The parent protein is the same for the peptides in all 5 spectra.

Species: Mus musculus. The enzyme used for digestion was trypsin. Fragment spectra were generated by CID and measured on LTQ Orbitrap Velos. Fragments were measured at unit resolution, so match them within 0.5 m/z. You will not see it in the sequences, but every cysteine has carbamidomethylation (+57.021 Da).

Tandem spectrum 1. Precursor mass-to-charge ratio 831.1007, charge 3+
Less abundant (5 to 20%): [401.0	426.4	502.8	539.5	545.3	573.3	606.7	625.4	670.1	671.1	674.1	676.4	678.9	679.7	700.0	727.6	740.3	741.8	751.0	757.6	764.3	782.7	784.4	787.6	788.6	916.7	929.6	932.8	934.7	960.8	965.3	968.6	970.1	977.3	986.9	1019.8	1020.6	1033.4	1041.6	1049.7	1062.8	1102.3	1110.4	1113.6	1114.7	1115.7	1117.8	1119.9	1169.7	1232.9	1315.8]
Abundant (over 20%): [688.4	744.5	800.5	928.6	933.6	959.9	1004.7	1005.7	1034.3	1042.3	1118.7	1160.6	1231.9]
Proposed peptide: SNAHYNLQNAFNLAEQHLGLTK[Label:13C(6)15N(2)] (0.99)
Annotation: 401.0: b7++, 426.4: y4+, 539.5: y5+, 573.3: b5+, 676.4: y6+, 744.5: b13++, 782.7: y14++, 800.5: b7+, 928.6: b8+, 929.6: b8+ iso1, 933.6: y8+, 934.7: y8+ iso1, 977.3: b17++, 1004.7: y9+, 1005.7: y9+ iso1, 1041.6: y18++, 1113.6: b10+, 1114.7: b10+ iso1, 1117.8: y10+, 1118.7: b20++, 1231.9: y11+, 1232.9: y11+ iso1

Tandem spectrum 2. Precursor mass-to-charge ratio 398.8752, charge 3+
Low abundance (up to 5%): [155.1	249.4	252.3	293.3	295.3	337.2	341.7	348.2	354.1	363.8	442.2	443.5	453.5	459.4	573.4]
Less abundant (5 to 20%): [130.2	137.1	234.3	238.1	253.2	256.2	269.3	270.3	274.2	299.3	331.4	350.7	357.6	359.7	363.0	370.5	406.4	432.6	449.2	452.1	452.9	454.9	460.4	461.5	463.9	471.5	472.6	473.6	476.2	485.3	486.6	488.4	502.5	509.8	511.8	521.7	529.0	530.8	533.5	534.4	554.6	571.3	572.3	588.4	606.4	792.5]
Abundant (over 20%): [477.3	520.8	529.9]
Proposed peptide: K[Label:13C(6)15N(2)]HEWEAHNK[Label:13C(6)15N(2)] (0.99)
Annotation: 155.1: y1+, 256.2: b2-H2O+, 269.3: y2+, 274.2: b2+, 359.7: b5++, 406.4: y3+, 461.5: y7++, 477.3: y4+, 520.8: b8++ or y8-H2O++, 529.9: y8++, 588.4: y5-H2O+, 606.4: y5+, 792.5: y6+

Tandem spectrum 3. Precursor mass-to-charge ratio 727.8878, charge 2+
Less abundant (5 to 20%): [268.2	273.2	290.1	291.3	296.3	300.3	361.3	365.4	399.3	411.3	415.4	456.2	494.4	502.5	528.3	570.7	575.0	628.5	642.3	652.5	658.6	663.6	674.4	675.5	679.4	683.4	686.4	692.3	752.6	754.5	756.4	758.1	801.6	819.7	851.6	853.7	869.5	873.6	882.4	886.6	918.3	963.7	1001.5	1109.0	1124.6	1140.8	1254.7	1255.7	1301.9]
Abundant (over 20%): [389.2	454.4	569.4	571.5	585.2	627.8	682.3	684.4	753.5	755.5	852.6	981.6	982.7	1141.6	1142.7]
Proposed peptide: EAICEVALDYK[Label:13C(6)15N(2)]K[Label:13C(6)15N(2)] (0.99)
Annotation: 273.2: y2-H2O+, 291.3: y2+, 296.3: b3-H2O+, 454.4: y3+, 456.2: b4-H2O+, 569.4: y4+, 571.5: y9++, 585.2: b5-H2O+, 627.8: y10++, 663.6: y11++, 674.4: a6+, 682.3: y5+, 683.4: y5+ iso1, 684.4: b6-H2O+, 753.5: y6+, 754.5: y6+ iso1, 755.5: b7-H2O+, 852.6: y7+, 853.7: y7+ iso1, 869.5: b8-NH3+, 886.6: b8+, 963.7: y8-H2O+, 981.6: y8+, 982.7: y8+ iso1, 1001.5: b9+, 1124.6: y9-NH3+, 1141.6: y9+, 1142.7: y9+ iso1, 1254.7: y10+

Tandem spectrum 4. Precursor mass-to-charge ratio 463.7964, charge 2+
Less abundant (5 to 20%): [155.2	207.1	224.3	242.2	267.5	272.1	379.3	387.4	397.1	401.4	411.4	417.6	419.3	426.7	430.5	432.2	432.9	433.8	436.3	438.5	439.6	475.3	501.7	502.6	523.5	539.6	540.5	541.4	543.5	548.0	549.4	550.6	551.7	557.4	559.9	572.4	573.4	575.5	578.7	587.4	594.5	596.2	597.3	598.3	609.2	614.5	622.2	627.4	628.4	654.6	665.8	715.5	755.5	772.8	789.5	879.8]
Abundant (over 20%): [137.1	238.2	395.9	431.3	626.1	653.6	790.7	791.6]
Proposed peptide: K[Label:13C(6)15N(2)]HNLLASK[Label:13C(6)15N(2)] (0.99)
Annotation: 155.2: y1+, 224.3: y2-H2O+, 242.2: y2+, 395.9: y7++, 539.6: y5+, 614.5: b5+, 653.6: y6+, 654.6: y6+ iso1, 755.5: b7-NH3+, 790.7: y7+, 791.6: y7+ iso1

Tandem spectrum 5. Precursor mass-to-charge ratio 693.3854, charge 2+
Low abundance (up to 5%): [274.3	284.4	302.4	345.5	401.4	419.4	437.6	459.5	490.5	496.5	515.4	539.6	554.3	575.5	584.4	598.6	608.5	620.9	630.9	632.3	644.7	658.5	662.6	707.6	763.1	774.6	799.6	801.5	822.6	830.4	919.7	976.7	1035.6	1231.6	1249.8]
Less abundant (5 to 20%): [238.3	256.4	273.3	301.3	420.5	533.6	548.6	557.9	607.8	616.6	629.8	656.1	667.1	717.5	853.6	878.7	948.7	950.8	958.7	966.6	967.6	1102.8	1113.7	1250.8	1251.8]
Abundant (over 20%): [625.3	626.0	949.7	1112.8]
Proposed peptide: K[Label:13C(6)15N(2)]HYASEEIK[Label:13C(6)15N(2)]EK[Label:13C(6)15N(2)] (0.99)
Annotation: 256.4: b2-H2O+, 284.4: y2+, 419.4: b3-H2O+, 490.5: b4-H2O+, 533.6: y4+, 616.6: b10++ or y10-H2O++, 625.3: y10++, 644.7: y5-H2O+, 662.6: y5+, 707.6: b6-NH3+, 774.6: y6-NH3+, 853.6: b7+, 878.7: y7+, 948.7: b8-H2O+, 949.7: y8+, 950.8: y8+ iso1, 966.6: b8+, 1102.8: b9+, 1112.8: y9+, 1113.7: y9+ iso1, 1249.8: y10+

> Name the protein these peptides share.
Spectrin beta chain, non-erythrocytic 1 (Sptbn1, Q62261).